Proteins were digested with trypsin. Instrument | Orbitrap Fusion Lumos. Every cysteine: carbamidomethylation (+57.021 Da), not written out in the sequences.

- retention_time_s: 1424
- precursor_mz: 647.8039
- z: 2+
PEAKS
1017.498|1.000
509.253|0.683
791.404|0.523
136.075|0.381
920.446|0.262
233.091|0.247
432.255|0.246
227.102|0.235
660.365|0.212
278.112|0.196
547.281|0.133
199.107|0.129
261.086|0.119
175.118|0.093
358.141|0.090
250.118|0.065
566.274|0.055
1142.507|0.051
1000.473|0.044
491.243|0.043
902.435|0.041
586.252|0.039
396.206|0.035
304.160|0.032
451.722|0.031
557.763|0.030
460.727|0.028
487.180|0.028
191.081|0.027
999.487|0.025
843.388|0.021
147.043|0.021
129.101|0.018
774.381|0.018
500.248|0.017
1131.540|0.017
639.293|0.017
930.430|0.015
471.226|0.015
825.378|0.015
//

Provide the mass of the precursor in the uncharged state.
A neutral mass of 1293.593 Da follows from (m/z − 1.00728) × 2.

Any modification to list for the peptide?
Modifications to report: none.

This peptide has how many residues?
10 residues in total.

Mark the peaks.
175.118	y1
304.160	y2
432.255	y3
547.281	y4
660.365	y5
791.404	y6
396.206	y6++
920.446	y7
460.727	y7++
1017.498	y8
509.253	y8++
1131.540	y9
566.274	y9++
278.112	b2
774.381	y6-NH3
902.435	y7-H2O
451.722	y7-H2O++
999.487	y8-H2O
1000.473	y8-NH3
500.248	y8-H2O++
557.763	y9-NH3++
261.086	b2-NH3
358.141	b3-NH3
487.180	b4-NH3
250.118	a2
639.293	p-NH3++
199.107	internal PE-CO
227.102	internal PE
471.226	internal PEML
586.252	internal PEMLD
136.075	imm(Y)

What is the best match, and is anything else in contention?
YNPEMLDKER 99%